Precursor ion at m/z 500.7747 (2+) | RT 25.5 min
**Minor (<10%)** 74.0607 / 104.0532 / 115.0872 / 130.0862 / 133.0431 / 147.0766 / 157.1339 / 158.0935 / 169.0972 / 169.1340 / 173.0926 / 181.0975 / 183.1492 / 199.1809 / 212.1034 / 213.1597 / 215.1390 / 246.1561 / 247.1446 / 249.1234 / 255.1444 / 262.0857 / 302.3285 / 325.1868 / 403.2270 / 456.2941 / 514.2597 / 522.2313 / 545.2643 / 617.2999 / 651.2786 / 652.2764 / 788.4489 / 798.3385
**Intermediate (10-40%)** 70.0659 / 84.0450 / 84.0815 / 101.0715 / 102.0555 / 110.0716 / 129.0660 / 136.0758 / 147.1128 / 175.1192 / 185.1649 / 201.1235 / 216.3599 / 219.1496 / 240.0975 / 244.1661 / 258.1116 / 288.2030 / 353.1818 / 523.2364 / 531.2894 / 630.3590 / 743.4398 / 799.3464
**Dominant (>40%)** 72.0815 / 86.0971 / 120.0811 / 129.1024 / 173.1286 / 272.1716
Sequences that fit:
1. EQLVQDLR, high, 99%
Elemental formula: C42H73N13O15
Monoisotopic mass: 999.5349 Da
Intensity explained: 36%
Backbone bonds with an ion: 6 of 7
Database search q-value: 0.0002
Observed mass: 999.535 Da
Order not shown by the fragments: E1-Q2
Ion assignments: 86.10 = immonium L/I, 72.08 = immonium V, 288.20 = y2, 175.12 = y1, 240.10 = b2-H2O, 531.29 = y4, 630.36 = y5, 743.44 = y6, 84.05 = immonium E-H2O, 102.06 = a1, 353.18 = b3-H2O, 101.07 = immonium Q, 258.11 = b2, 403.23 = y3, 158.09 = y1-NH3, 514.26 = y4-NH3

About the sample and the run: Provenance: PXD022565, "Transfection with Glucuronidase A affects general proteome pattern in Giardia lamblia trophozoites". This one is from Giardia duodenalis assemblage B. Trophozoite pellets lysed in 8 M urea, reduced, alkylated, acetone precipitated, trypsin digested; 500 ng injected in triplicate on EASY-nLC 1000 C18 60 min gradient, Q Exactive HF, top-15 data-dependent acquisition. Proteolytic enzyme: trypsin. Acquisition: HCD on Q Exactive HF.